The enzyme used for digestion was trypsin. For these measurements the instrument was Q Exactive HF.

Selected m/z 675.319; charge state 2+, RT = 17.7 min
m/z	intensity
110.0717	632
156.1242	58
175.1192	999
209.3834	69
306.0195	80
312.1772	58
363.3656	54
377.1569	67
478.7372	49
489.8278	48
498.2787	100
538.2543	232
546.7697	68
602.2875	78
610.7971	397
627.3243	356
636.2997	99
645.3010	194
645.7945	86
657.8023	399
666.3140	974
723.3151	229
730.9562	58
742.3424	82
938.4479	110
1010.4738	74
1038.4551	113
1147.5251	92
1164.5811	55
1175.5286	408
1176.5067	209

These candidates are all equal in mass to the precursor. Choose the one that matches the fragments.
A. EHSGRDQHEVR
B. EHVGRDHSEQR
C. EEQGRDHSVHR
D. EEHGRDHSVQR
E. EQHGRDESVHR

Pick E, EQHGRDESVHR.

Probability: 0.99
Fragment annotation: 175.1192 y(1); 666.3140 p-H2O++; 110.0717 immonium H; 1175.5286 b(10); 610.7971 y(10)++; 627.3243 y(5); 538.2543 y(9)-NH3++; 723.3151 b(6); 1038.4551 b(9); 938.4479 y(8)-NH3; 498.2787 y(4); 1147.5251 a(10); 742.3424 y(6); 602.2875 y(10)-NH3++; 546.7697 y(9)++; 377.1569 b(3)-H2O; 312.1772 y(2)